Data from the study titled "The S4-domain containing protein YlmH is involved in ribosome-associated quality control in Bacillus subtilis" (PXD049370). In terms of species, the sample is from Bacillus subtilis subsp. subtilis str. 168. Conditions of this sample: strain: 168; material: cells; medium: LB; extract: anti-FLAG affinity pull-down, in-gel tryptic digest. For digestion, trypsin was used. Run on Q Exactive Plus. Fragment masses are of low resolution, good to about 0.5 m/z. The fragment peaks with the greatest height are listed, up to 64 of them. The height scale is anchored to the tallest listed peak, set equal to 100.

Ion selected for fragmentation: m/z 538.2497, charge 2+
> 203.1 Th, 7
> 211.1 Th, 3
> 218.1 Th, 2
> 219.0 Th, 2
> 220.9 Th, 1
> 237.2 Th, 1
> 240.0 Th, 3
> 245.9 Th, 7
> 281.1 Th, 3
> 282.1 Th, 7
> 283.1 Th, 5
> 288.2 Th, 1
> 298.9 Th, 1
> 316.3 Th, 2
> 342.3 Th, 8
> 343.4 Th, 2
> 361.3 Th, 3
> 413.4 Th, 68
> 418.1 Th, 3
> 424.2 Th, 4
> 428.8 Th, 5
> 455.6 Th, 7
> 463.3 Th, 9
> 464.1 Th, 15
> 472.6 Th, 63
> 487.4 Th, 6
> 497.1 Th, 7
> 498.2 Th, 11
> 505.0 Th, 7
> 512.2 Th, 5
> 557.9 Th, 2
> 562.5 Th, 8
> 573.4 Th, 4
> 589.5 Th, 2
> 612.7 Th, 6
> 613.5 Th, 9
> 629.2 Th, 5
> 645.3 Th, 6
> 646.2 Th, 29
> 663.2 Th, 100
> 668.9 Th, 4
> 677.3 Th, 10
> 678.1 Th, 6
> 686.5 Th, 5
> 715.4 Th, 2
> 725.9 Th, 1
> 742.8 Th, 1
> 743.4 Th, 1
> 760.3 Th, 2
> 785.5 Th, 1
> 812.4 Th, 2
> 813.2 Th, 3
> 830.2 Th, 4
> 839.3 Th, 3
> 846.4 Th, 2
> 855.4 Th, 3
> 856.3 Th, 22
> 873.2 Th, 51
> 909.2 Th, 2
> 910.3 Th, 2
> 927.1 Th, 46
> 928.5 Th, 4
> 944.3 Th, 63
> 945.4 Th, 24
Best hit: NMDGNMPLAL, almost certain, 99%
Modifications: none | Molecular formula: C44H74N12O15S2 | Error: +1.0 ppm | Bond coverage: 6 of 9 | Protein match: Putative TrmH family tRNA/rRNA methyltransferase YacO (yacO, Q06753) | Taxon: Bacillus subtilis | Order taken from the database: N1-M2, D3-G4, N5-M6
Annotated peaks:
203.1 y2
245.9 b2
413.4 y4
418.1 b4
646.2 b6-NH3
663.2 b6
760.3 b7
813.2 y8-NH3
830.2 y8
855.4 b8-H2O
856.3 b8-NH3
873.2 b8
944.3 b9
945.4 b9+i